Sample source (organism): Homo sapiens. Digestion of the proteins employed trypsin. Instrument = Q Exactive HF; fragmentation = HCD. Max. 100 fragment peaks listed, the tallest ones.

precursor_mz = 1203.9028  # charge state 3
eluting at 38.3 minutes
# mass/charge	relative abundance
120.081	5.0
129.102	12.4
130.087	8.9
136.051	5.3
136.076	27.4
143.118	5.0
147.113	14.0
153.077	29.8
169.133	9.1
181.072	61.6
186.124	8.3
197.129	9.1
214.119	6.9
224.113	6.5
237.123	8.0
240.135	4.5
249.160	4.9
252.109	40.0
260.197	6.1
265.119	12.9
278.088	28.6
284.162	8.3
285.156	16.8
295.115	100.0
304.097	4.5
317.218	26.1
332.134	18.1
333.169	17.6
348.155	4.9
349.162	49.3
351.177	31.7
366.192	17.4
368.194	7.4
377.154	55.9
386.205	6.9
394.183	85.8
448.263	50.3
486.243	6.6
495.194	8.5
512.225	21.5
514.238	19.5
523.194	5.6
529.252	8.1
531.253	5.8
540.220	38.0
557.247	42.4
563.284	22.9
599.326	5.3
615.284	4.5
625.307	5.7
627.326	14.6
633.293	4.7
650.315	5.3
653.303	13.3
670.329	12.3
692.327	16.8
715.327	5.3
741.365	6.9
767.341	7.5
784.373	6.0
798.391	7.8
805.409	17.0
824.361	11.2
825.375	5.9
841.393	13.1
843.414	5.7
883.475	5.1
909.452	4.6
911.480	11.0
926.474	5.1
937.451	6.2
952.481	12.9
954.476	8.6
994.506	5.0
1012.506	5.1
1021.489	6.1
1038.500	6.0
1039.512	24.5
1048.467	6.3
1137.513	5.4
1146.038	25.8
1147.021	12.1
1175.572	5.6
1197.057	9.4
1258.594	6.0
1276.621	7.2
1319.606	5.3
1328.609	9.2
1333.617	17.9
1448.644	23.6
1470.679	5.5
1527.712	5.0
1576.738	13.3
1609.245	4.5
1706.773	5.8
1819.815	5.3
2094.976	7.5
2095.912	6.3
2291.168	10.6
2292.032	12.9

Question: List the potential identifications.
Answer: [Carbamyl]-HNVYINGITYTPVSSTNEKDMYSFLEDMGLK
How sure: probable

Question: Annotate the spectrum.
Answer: 295.115 is b2, 394.183 is b3, 181.072 is b1, 377.154 is b3-17, 448.263 is y4, 557.247 is b4, 540.220 is b4-17, 153.077 is a1, 278.088 is b2-17, 136.076 is Y immonium, 317.218 is y3, 1146.038 is y20(2+), 1039.512 is y9, 1448.644 is y12, 563.284 is y5, 1333.617 is y11, 366.192 is a3, 805.409 is y7, 285.156 is int. ING, 692.327 is y6, 147.113 is y1, 1576.738 is y13, 653.303 is b5-17, 841.393 is b7, 952.481 is y8, 265.119 is int. TY, 129.102 is y1-18, 670.329 is b5, 824.361 is b7-17, 1328.609 is y23(2+), 197.129 is int. PV, 169.133 is int. PV-28, 130.087 is y1-17, 954.476 is b8, 186.124 is int. NV-28, 284.162 is int. PVS, 529.252 is a4, 237.123 is int. TY-28, 767.341 is b6-17, 214.119 is int. NV, 386.205 is int. NGIT, 937.451 is b8-17, 260.197 is y2, 784.373 is b6, 1038.500 is b9-17, 1470.679 is y26(2+), 1137.513 is y20-17(2+), 1819.815 is y15, 1319.606 is y23-18(2+), 120.081 is F immonium, 304.097 is int. DMG